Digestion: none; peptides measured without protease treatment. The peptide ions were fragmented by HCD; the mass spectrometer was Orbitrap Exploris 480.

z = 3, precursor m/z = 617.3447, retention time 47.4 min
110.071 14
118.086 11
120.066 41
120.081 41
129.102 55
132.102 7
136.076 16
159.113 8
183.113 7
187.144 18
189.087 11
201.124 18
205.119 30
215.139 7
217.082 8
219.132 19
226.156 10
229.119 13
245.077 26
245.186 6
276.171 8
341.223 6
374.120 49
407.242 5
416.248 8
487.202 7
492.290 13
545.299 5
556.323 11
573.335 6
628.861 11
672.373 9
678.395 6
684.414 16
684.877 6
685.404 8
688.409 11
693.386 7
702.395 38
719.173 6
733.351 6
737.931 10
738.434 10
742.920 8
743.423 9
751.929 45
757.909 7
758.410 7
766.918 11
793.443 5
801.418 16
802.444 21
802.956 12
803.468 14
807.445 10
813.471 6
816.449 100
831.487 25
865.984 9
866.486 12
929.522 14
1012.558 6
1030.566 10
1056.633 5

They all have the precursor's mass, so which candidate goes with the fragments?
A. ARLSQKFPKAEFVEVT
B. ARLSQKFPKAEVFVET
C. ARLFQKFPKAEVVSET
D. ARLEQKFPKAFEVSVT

The peptide is ARLSQKFPKAEFVEVT (A).

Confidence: almost certain, 99%
Fragment assignments: 120.066 y1, 219.132 y2, 556.323 b5, 684.414 b6, 831.487 b7, 416.248 b7++, 1056.633 b9, 628.861 b11++, 702.395 b12++, 751.929 b13++, 816.449 b14++, 865.984 b15++, 201.124 y2-H2O, 813.471 b7-H2O, 407.242 b7-H2O++, 693.386 b12-H2O++, 742.920 b13-H2O++, 743.423 b13-NH3++, 807.445 b14-H2O++, 226.156 PK internal, 229.119 VE internal, 276.171 KF internal, 672.373 PKAEFV internal, 120.081 immonium F, 866.486 b15++ M+1